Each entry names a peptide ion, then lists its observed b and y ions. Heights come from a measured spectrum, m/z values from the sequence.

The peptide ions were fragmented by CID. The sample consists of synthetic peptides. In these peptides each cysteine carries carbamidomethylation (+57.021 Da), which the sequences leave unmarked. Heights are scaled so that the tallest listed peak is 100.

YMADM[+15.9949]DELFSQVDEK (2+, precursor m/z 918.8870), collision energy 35
276.155 6 y2
295.111 6 b2
366.148 3 b3
391.182 22 y3
481.175 7 b4
483.251 1 y8++
490.251 18 y4
605.285 1 y10++
618.309 17 y5
628.211 4 b5
678.803 4 y11++
705.341 100 y6
736.316 2 y12++
743.237 12 b6
771.835 22 y13++
837.355 10 y14++
852.410 73 y7
872.280 13 b7
965.494 41 y8
985.364 17 b8
1094.536 21 y9
1132.433 34 b9
1209.563 23 y10
1219.465 7 b10
1347.523 11 b11
1356.599 20 y11
1446.592 20 b12
1471.626 25 y12
1542.663 32 y13
1561.619 17 b13
1673.703 2 y14
1690.661 7 b14

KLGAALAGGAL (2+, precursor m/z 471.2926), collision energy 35
203.139 13 y2
221.145 1 b5++
242.186 17 b2
260.160 5 y3
299.208 6 b3
313.205 3 b7++
317.182 26 y4
341.716 4 b8++
370.227 30 b9++
370.245 30 b4
388.219 40 y5
405.745 34 b10++
441.282 43 b5
501.303 18 y6
554.366 48 b6
572.340 13 y7
625.403 53 b7
643.377 3 y8
682.425 32 b8
700.399 27 y9
739.446 35 b9
810.483 100 b10
813.483 1 y10

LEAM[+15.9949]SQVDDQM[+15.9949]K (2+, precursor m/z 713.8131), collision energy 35
243.134 10 b2
294.148 6 y2
314.171 8 b3
376.168 2 y6++
422.207 10 y3
440.197 1 y7++
461.206 12 b4
537.234 30 y4
548.238 8 b5
557.231 8 y9++
592.750 100 y10++
652.261 67 y5
657.271 5 y11++
676.297 15 b6
751.329 47 y6
775.365 25 b7
879.388 14 y7
890.392 18 b8
966.420 62 y8
1005.419 15 b9
1113.455 15 y9
1133.478 5 b10
1184.492 25 y10
1280.513 7 b11
1313.535 1 y11

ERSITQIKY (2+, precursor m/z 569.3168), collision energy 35
182.081 3 y1
243.637 1 b4++
276.163 1 y4++
286.151 2 b2
294.161 1 b5++
310.176 18 y2
358.190 1 b6++
373.183 1 b3
383.229 1 y6++
414.732 3 b7++
423.260 5 y3
478.780 27 b8++
486.267 5 b4
504.795 18 y8++
551.319 15 y4
587.315 4 b5
652.366 2 y5
715.373 29 b6
765.451 1 y6
828.457 100 b7
852.483 3 y7
956.552 8 b8

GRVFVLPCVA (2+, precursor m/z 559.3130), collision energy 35
189.123 3 y2
214.130 1 b2
280.171 1 b5++
313.198 1 b3
349.154 3 y3
385.240 1 b7++
446.207 94 y4
460.267 12 b4
465.255 7 b8++
514.789 93 b9++
559.291 1 y5
559.335 1 b5
658.359 2 y6
672.419 100 b6
769.472 2 b7
805.428 1 y7
904.496 1 y8
929.503 16 b8
1028.571 1 b9

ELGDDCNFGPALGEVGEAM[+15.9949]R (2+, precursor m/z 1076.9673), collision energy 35
322.154 1 y2
393.191 7 y3
415.182 1 b4
522.234 3 y4
530.209 2 b5
573.285 1 y11++
579.255 36 y5
675.330 1 y13++
678.324 23 y6
690.240 2 b6
732.351 1 y14++
804.283 4 b7
807.367 10 y7
812.366 4 y15++
864.388 100 y8
869.880 7 y16++
927.393 3 y17++
951.351 14 b8
955.904 31 y18++
977.472 33 y9
1008.373 9 b9
1012.446 3 y19++
1048.509 6 y10
1105.426 1 b10
1145.562 46 y11
1176.463 6 b11
1202.583 91 y12
1289.547 18 b12
1346.568 2 b13
1349.652 19 y13
1463.695 9 y14
1475.611 6 b14
1574.679 12 b15
1623.725 6 y15
1631.701 1 b16
1738.752 2 y16
1760.743 3 b17
1831.780 1 b18
1853.779 1 y17
1910.801 2 y18
1978.816 1 b19

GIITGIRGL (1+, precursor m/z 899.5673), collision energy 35
284.197 2 b3
345.224 6 y3
385.245 16 b4
442.266 22 b5
458.309 1 y4
515.330 12 y5
555.350 24 b6
616.378 8 y6
711.451 100 b7
729.462 6 y7
768.473 42 b8

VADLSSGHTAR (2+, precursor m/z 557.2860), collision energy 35
171.113 4 b2
175.119 5 y1
246.156 5 y2
271.146 1 y5++
286.140 39 b3
314.662 3 y6++
347.204 16 y3
358.178 10 y7++
384.188 1 b8++
399.224 10 b4
414.720 36 y8++
434.712 1 b9++
470.230 1 b10++
472.233 90 y9++
484.263 14 y4
486.256 10 b5
507.752 47 y10++
541.284 50 y5
573.288 2 b6
628.316 62 y6
630.309 4 b7
715.348 100 y7
767.368 12 b8
828.432 19 y8
868.416 7 b9
939.453 8 b10
943.459 27 y9
1014.496 2 y10

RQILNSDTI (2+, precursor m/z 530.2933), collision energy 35
233.150 10 y2
256.171 1 b4++
285.167 2 b2
313.193 1 b5++
348.177 2 y3
356.709 1 b6++
398.251 10 b3
414.222 2 b7++
435.209 5 y4
464.746 100 b8++
511.335 19 b4
549.251 9 y5
625.378 17 b5
662.336 6 y6
712.410 6 b6
775.420 2 y7
827.437 19 b7
903.478 1 y8
928.485 24 b8

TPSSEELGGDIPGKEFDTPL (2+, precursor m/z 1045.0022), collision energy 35
330.202 3 y3
373.172 1 b4
445.229 1 y4
502.214 2 b5
592.298 1 y5
616.314 1 y11++
631.257 3 b6
673.335 1 y13++
721.340 3 y6
744.341 7 b7
749.357 1 b15++
801.362 3 b8
849.435 2 y7
858.384 3 b9
880.405 19 b17++
902.436 3 y17++
906.457 4 y8
930.929 33 b18++
945.952 2 y18++
973.411 24 b10
979.455 5 b19++
994.478 2 y19++
1003.509 100 y9
1086.495 58 b11
1116.594 15 y10
1183.548 3 b12
1231.620 4 y11
1240.569 2 b13
1288.642 5 y12
1345.663 17 y13
1368.664 4 b14
1458.747 6 y14
1497.707 4 b15
1587.790 2 y15
1644.775 6 b16
1716.833 1 y16
1759.802 10 b17
1803.865 1 y17
1860.850 27 b18
1890.897 1 y18

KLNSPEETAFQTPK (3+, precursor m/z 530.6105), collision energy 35
173.110 2 y3++
178.618 1 b3++
222.134 1 b4++
237.140 1 y4++
242.186 3 b2
244.166 10 y2
270.661 2 b5++
310.674 11 y5++
335.182 2 b6++
345.213 10 y3
346.192 10 y6++
356.229 4 b3
396.716 7 y7++
399.703 4 b7++
443.261 10 b4
450.227 21 b8++
461.237 4 y8++
473.272 14 y4
485.746 89 b9++
525.759 4 y9++
540.314 1 b5
559.280 7 b10++
574.285 1 y10++
617.801 4 y11++
620.340 100 y5
623.309 12 b11++
669.357 7 b6
673.833 25 b12++
691.377 14 y6
722.359 11 b13++
731.365 2 y13++
792.425 5 y7
798.399 6 b7
899.447 6 b8
921.468 1 y8
970.484 3 b9
1050.510 1 y9
1117.552 1 b10
1245.611 1 b11